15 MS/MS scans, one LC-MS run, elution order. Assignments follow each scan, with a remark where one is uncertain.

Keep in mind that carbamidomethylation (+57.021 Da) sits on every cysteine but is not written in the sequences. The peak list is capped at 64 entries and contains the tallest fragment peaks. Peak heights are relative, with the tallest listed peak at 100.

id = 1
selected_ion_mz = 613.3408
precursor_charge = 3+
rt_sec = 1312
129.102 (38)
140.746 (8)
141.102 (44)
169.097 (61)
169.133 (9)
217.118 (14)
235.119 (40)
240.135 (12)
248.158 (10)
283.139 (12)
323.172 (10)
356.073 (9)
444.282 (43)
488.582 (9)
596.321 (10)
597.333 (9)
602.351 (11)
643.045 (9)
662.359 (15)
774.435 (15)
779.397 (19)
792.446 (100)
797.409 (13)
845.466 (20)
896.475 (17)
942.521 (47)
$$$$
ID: EGIKPNASVPAATSAPVTK (fairly high)
Molecular formula: C80H136N22O27 | Cleavages seen: 8 of 18
Ions assigned: y2+ at 248.158, y4+ at 444.282, y6+ at 602.351, y8+ at 774.435, y9+ at 845.466, y10+ at 942.521, b8+ at 797.409, b9+ at 896.475, b14++ at 662.359, y1-H2O+ at 129.102, b8-H2O+ at 779.397, int(PAA) at 240.135, int(PNA) at 283.139

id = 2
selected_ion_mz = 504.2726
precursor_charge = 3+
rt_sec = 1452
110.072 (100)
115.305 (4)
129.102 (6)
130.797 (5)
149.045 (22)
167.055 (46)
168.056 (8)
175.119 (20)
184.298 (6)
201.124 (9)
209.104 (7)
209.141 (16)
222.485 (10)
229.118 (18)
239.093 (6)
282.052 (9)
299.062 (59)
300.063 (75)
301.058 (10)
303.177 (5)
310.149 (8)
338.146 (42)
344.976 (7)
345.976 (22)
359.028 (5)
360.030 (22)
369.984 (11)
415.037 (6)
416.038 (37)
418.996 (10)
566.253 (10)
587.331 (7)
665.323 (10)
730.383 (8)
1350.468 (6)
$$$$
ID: [+42.0106]-SAHVEVVSTDLRR (fairly high)
Molecular formula: C63H107N21O22 | Cleavages seen: 4 of 12
Ions assigned: y1+ at 175.119, y10++ at 587.331, b3+ at 338.146, b5+ at 566.253, b6+ at 665.323, y6-NH3+ at 730.383, a3+ at 310.149, imm(H) at 110.072

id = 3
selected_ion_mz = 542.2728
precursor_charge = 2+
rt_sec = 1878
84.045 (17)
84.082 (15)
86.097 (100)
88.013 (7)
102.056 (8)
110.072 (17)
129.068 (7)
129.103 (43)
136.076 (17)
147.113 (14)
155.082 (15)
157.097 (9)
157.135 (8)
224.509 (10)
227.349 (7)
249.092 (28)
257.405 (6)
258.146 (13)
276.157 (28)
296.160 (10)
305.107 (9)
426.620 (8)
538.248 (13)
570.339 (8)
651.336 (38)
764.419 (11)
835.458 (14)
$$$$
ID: M[+15.9949]TAILFDEK (high)
Molecular formula: C48H78N10O16S | Cleavages seen: 6 of 8
Ions assigned: y1+ at 147.113, y2+ at 276.157, y4+ at 538.248, y5+ at 651.336, y6+ at 764.419, y7+ at 835.458, b2+ at 249.092, y1-H2O+ at 129.103, y2-H2O+ at 258.146, imm(E-H2O) at 84.045, imm(K-NH3) at 84.082, imm(L/I) at 86.097, imm(E) at 102.056

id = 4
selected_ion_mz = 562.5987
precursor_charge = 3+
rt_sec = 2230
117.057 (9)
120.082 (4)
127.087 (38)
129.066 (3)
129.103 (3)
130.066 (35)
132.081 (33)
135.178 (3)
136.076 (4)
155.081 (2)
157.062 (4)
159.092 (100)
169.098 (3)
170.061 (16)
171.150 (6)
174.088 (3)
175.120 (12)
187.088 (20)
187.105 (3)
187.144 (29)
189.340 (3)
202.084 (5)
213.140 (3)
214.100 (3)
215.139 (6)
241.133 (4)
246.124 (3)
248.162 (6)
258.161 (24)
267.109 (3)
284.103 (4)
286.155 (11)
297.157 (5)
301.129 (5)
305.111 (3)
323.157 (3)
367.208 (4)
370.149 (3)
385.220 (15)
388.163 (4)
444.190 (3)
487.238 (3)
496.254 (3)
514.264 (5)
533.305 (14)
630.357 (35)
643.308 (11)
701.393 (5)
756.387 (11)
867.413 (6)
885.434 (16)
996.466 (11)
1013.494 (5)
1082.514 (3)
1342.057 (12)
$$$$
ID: VWNSWQEIEEHTK (fairly high)
Molecular formula: C76H108N20O24 | Cleavages seen: 9 of 12
Ions assigned: y2+ at 248.162, y3+ at 385.220, y4+ at 514.264, y5+ at 643.308, y6+ at 756.387, y7+ at 885.434, y8+ at 1013.494, b2+ at 286.155, b4+ at 487.238, y1-H2O+ at 129.103, y3-H2O+ at 367.208, y4-H2O+ at 496.254, y8-NH3+ at 996.466, a2+ at 258.161, int(WNS) at 388.163, int(WQE) at 444.190, imm(W) at 159.092

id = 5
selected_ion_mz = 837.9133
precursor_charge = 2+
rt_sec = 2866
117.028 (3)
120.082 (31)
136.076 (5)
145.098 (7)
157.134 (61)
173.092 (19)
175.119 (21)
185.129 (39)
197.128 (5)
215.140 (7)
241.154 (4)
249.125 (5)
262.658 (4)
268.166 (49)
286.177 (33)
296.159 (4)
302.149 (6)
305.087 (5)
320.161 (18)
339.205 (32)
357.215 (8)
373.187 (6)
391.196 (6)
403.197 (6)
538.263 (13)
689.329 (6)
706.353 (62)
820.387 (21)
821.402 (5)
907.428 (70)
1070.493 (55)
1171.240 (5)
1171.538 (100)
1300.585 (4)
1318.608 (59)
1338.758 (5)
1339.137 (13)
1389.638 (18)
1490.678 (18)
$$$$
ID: AITAFTYSNPASFER (high)
Molecular formula: C76H111N19O24 | Cleavages seen: 9 of 14
Ions assigned: y1+ at 175.119, y4+ at 538.263, y6+ at 706.353, y8+ at 907.428, y9+ at 1070.493, y10+ at 1171.538, y11+ at 1318.608, y12+ at 1389.638, b2+ at 185.129, b3+ at 286.177, b4+ at 357.215, y6-NH3+ at 689.329, b3-H2O+ at 268.166, b4-H2O+ at 339.205, a2+ at 157.134, int(TA-CO) at 145.098, int(TA) at 173.092, int(IT-H2O) at 197.128, int(IT) at 215.140, int(FT) at 249.125, int(TAF-H2O) at 302.149, int(TAF) at 320.161, int(PASF) at 403.197, imm(F) at 120.082, imm(Y) at 136.076

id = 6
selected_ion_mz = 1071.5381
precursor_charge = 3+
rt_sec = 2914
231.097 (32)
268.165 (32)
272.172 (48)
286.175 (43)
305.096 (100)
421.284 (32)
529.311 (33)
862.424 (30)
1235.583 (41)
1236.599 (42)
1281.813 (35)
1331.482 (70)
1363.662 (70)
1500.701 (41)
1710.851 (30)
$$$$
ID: ALTETQSSLLGGENTPLHQGAGSTGFESVAPR (low)
Ions assigned: y2+ at 272.172, y5+ at 529.311, y13+ at 1235.583, y14+ at 1363.662, y15+ at 1500.701, y17+ at 1710.851, b3+ at 286.175, b3-H2O+ at 268.165, int(TE) at 231.097

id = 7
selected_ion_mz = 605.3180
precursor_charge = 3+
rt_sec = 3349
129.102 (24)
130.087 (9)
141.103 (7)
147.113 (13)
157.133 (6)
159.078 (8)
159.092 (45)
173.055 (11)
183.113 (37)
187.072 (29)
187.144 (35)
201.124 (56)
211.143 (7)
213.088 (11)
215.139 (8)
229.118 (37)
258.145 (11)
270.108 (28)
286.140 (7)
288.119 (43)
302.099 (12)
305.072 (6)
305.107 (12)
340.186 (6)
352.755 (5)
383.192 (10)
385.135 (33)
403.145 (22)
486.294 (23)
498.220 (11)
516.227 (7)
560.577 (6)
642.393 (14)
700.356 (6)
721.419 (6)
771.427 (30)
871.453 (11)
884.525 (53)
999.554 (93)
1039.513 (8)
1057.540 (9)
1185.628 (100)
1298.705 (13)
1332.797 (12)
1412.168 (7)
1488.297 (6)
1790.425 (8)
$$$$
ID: IDGETLWDLERPLEK (high)
Molecular formula: C81H128N20O27 | Cleavages seen: 10 of 14
Ions assigned: y1+ at 147.113, y4+ at 486.294, y5+ at 642.393, y6+ at 771.427, y7+ at 884.525, y8+ at 999.554, y9+ at 1185.628, y10+ at 1298.705, b2+ at 229.118, b3+ at 286.140, b5+ at 516.227, y1-H2O+ at 129.102, y1-NH3+ at 130.087, b5-H2O+ at 498.220, a2+ at 201.124, a3+ at 258.145, int(GE-CO) at 159.078, int(DG) at 173.055, int(GE) at 187.072, int(TL-CO) at 187.144, int(PL) at 211.143, int(TL) at 215.139, int(GET-H2O) at 270.108, int(GET) at 288.119, int(DGE) at 302.099, int(PLE) at 340.186, int(DGET) at 403.145, imm(W) at 159.092

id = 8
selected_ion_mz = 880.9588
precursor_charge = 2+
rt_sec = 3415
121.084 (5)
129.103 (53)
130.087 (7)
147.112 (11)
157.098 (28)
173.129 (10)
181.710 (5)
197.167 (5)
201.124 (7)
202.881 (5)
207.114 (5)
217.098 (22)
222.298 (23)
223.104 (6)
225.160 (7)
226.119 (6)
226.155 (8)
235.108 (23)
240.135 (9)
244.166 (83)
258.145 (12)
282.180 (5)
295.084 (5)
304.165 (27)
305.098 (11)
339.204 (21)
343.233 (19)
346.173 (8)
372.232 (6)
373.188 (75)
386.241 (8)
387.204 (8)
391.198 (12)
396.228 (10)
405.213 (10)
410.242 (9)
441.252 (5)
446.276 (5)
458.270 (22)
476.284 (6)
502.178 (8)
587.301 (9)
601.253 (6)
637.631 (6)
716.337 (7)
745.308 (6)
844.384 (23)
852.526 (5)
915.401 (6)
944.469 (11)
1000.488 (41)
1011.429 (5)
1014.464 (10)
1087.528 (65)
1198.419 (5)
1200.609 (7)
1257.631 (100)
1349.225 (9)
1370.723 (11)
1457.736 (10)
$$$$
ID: GVFSIGLSGVQEEDVPK (high)
Molecular formula: C78H125N19O27 | Cleavages seen: 12 of 16
Ions assigned: y1+ at 147.112, y2+ at 244.166, y3+ at 343.233, y5+ at 587.301, y6+ at 716.337, y9+ at 1000.488, y10+ at 1087.528, y11+ at 1200.609, y12+ at 1257.631, y13+ at 1370.723, y14+ at 1457.736, b2+ at 157.098, b3+ at 304.165, b4+ at 391.198, y1-NH3+ at 130.087, y2-H2O+ at 226.155, b4-H2O+ at 373.188, a2+ at 129.103, int(SI-CO) at 173.129, int(SI) at 201.124, int(FS-CO) at 207.114, int(FS-H2O) at 217.098, int(FS) at 235.108, int(SIG-H2O) at 240.135, int(SIG) at 258.145, int(FSIG) at 405.213, int(QEED) at 502.178

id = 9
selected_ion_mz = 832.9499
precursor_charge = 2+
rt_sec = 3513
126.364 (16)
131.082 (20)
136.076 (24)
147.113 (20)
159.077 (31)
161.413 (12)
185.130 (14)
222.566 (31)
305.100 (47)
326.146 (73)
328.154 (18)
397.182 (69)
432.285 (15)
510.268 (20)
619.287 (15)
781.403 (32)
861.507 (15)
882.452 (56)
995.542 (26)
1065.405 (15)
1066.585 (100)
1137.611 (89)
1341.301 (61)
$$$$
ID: SAAGGALAALTGYESVVK (fairly high)
Molecular formula: C73H121N19O25 | Cleavages seen: 8 of 17
Ions assigned: y1+ at 147.113, y4+ at 432.285, y7+ at 781.403, y8+ at 882.452, y9+ at 995.542, y10+ at 1066.585, y11+ at 1137.611, b2+ at 159.077, b5-H2O+ at 326.146, b6-H2O+ at 397.182, b7-H2O+ at 510.268, a2+ at 131.082, int(AL) at 185.130, imm(Y) at 136.076

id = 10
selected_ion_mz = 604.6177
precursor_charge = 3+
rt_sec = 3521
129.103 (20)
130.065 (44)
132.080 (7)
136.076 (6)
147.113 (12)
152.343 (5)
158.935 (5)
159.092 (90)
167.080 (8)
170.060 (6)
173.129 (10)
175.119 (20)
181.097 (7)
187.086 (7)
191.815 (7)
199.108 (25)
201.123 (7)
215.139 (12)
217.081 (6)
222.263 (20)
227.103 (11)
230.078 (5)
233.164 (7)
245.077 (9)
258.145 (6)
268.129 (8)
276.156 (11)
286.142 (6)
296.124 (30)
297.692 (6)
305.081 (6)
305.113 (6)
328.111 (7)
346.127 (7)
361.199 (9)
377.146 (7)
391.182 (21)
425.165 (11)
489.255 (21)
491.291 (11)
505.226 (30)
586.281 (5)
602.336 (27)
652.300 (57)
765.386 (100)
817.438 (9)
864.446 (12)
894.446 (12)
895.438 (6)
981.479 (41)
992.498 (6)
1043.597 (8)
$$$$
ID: LSEDETSWVLFNDEK (high)
Molecular formula: C80H118N18O30 | Cleavages seen: 8 of 14
Ions assigned: y1+ at 147.113, y2+ at 276.156, y3+ at 391.182, y4+ at 505.226, y5+ at 652.300, y6+ at 765.386, y7+ at 864.446, b2+ at 201.123, y1-H2O+ at 129.103, y2-H2O+ at 258.145, y2-NH3++ at 130.065, y3-H2O++ at 187.086, a2+ at 173.129, int(SE) at 217.081, int(ND) at 230.078, int(ED) at 245.077, int(DET) at 346.127, int(FND) at 377.146, imm(W) at 159.092

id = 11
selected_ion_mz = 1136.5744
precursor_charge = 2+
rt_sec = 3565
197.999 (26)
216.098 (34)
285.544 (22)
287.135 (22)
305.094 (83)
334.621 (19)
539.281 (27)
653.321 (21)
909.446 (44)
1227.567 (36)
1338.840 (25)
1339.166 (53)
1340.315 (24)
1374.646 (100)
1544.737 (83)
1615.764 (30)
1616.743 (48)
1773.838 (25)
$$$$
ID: VINTASAAGLFGNFGQANYSAAK (fairly high)
Molecular formula: C101H154N28O32 | Cleavages seen: 8 of 22
Ions assigned: y5+ at 539.281, y6+ at 653.321, y9+ at 909.446, y12+ at 1227.567, y13+ at 1374.646, y15+ at 1544.737, y16+ at 1615.764, y18+ at 1773.838, int(NT) at 216.098, int(NTA) at 287.135

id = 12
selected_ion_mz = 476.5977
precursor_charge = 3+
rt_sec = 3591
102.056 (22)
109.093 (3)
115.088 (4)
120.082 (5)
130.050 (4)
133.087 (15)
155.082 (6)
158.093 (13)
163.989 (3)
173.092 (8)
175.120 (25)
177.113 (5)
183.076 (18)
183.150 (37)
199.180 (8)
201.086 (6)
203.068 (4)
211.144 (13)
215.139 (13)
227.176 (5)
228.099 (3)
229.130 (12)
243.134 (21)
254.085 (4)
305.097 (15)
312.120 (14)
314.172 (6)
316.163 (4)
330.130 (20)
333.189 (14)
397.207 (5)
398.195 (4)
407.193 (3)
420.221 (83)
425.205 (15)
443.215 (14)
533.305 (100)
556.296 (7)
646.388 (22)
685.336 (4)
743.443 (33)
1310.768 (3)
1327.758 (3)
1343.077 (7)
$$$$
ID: EAELLEPLLSSAR (high)
Molecular formula: C62H106N16O22 | Cleavages seen: 10 of 12
Ions assigned: y1+ at 175.120, y3+ at 333.189, y4+ at 420.221, y5+ at 533.305, y6+ at 646.388, y7+ at 743.443, b2+ at 201.086, b3+ at 330.130, b4+ at 443.215, b5+ at 556.296, b6+ at 685.336, y1-NH3+ at 158.093, y2-NH3+ at 229.130, y3-NH3+ at 316.163, b2-H2O+ at 183.076, b3-H2O+ at 312.120, b4-H2O+ at 425.205, a1+ at 102.056, a2+ at 173.092, int(PL-CO) at 183.150, int(LL-CO) at 199.180, int(PL) at 211.144, int(EL-CO) at 215.139, int(LL) at 227.176, int(EL) at 243.134, int(AEL) at 314.172

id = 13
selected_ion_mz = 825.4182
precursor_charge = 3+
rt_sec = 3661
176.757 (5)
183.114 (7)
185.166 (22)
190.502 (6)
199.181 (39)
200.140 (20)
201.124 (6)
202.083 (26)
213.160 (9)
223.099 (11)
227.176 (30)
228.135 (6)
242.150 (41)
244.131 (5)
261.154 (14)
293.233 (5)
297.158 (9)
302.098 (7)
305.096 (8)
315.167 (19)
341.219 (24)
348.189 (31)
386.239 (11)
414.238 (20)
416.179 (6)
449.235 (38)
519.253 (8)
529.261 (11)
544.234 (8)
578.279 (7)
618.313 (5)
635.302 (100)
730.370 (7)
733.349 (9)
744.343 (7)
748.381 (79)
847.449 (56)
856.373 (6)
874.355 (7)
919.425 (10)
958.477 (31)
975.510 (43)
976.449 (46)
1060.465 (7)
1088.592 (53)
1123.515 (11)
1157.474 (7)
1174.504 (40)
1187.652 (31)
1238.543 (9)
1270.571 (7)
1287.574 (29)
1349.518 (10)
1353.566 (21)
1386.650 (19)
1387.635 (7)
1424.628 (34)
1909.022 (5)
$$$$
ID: ISNVDSQGSGDNIVIQVIGETSNK (high)
Molecular formula: C102H172N30O41 | Cleavages seen: 17 of 23
Ions assigned: y2+ at 261.154, y3+ at 348.189, y4+ at 449.235, y5+ at 578.279, y6+ at 635.302, y7+ at 748.381, y8+ at 847.449, y9+ at 975.510, y10+ at 1088.592, y11+ at 1187.652, b2+ at 201.124, b3+ at 315.167, b4+ at 414.238, b5+ at 529.261, b7+ at 744.343, b11+ at 1060.465, b12+ at 1174.504, b13+ at 1287.574, b14+ at 1386.650, y2-NH3+ at 244.131, y7-H2O+ at 730.370, y9-NH3+ at 958.477, b2-H2O+ at 183.114, b3-H2O+ at 297.158, b12-NH3+ at 1157.474, b13-NH3+ at 1270.571, a4+ at 386.239, int(IV-CO) at 185.166, int(NI-CO) at 200.140, int(SN) at 202.083, int(IV) at 213.160, int(NI) at 228.135, int(IQ) at 242.150, int(VIQ) at 341.219, int(SNVD) at 416.179

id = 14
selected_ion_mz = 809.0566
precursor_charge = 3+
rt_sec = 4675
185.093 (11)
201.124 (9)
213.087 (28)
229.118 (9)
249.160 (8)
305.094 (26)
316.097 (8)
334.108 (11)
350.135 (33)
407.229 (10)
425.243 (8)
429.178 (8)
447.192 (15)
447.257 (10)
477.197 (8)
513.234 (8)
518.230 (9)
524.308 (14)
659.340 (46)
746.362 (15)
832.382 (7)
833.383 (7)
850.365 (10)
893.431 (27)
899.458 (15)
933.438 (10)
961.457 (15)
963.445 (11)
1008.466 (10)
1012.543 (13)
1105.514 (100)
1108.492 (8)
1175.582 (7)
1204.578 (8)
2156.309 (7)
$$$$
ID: ADYLQALEGM[+15.9949]IVPDFSPDSNVK (fairly high)
Molecular formula: C107H165N25O37S | Cleavages seen: 10 of 21
Ions assigned: y4+ at 447.257, y6+ at 659.340, y7+ at 746.362, y8+ at 893.431, y9+ at 1008.466, y10+ at 1105.514, y11+ at 1204.578, b3+ at 350.135, b9+ at 961.457, b10+ at 1108.492, int(SP) at 185.093, int(PD) at 213.087, int(EGM[+15.9949]-H2O) at 316.097, int(EGM[+15.9949]) at 334.108, int(LEGM[+15.9949]) at 447.192

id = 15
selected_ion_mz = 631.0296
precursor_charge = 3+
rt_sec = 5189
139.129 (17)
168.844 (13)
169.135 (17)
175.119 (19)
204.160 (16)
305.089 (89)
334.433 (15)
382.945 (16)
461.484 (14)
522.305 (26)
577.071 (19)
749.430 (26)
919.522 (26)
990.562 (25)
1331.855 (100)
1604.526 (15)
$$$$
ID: ILDYSPVLAGLNLLSFR (fairly high)
Molecular formula: C89H143N21O24 | Cleavages seen: 5 of 16
Ions assigned: y1+ at 175.119, y4+ at 522.305, y6+ at 749.430, y8+ at 919.522, y9+ at 990.562

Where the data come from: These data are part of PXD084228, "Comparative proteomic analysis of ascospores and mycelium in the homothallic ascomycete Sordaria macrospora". The sample was obtained from Sordaria macrospora. The study compares the proteomes of wild-type Sordaria macrospora sexual spores (ascospores) and vegetative mycelium to understand spore stress resistance. Three biological replicates per stage were analysed by label-free quantitative LC-MS after gel fractionation of each sample. Mycelium (liquid SWG, 4 days) or ascospores (solid SWG, 9-12 days) ground in liquid nitrogen, lysed; 12% SDS-PAGE lanes cut into 6 slices, in-gel digestion, C18 STAGE tips; nanoLC C18 on Q Exactive HF, data-dependent top-10 HCD. Sample details: genotype: wild type; medium: SWG medium. Protein cleavage by trypsin. The mass spectrometer used was Q Exactive HF, with HCD as the fragmentation method.